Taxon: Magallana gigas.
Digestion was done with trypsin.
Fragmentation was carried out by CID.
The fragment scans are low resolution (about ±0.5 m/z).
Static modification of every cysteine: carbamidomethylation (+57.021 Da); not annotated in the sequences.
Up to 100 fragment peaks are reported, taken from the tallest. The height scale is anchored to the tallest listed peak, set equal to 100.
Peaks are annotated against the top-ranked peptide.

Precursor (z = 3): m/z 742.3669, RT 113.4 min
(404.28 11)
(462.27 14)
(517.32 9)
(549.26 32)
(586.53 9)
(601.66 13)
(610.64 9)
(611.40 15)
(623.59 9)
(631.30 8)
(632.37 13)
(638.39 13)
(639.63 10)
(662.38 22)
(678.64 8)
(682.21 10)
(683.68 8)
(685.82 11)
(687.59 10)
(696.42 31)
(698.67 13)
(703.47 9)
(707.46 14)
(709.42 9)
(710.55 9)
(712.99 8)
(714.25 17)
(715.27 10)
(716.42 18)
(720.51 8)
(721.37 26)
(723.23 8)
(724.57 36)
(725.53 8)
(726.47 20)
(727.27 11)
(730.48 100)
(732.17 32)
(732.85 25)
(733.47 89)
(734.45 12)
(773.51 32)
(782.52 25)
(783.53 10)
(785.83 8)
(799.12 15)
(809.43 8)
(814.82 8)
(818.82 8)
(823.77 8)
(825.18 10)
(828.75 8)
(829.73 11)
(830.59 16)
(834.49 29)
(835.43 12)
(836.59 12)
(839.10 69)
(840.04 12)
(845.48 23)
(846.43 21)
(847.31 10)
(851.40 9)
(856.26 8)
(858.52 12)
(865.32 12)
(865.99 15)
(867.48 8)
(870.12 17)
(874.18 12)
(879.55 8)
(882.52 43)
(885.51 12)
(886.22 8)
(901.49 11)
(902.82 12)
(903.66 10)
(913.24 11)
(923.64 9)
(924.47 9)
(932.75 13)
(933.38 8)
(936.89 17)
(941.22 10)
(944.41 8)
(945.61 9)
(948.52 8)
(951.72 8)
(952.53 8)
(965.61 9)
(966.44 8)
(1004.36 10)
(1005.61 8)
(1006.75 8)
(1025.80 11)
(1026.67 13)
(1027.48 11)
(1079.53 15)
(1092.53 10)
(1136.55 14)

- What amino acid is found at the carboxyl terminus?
  The residue is arginine (R).

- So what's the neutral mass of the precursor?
  (m/z − 1.00728) × 3 = 2224.079 Da.

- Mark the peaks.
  {"y3": 462.27, "y4": 549.26, "y5": 662.38, "y6": 733.47, "y7": 834.49, "b11++": 611.40, "b13++": 696.42, "b15++": 782.52, "b16++": 839.10, "b17++": 882.52, "b9-NH3": 944.41, "b15-H2O++": 773.51, "y6 isotope": 734.45, "y7 isotope": 835.43}

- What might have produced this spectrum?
  NAYHGASPYLM(+15.99)GLTALSTWR 0.99

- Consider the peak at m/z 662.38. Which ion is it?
  For m/z 662.38, the assignment is y5: the last 5 residues (LSTWR), charge 1+.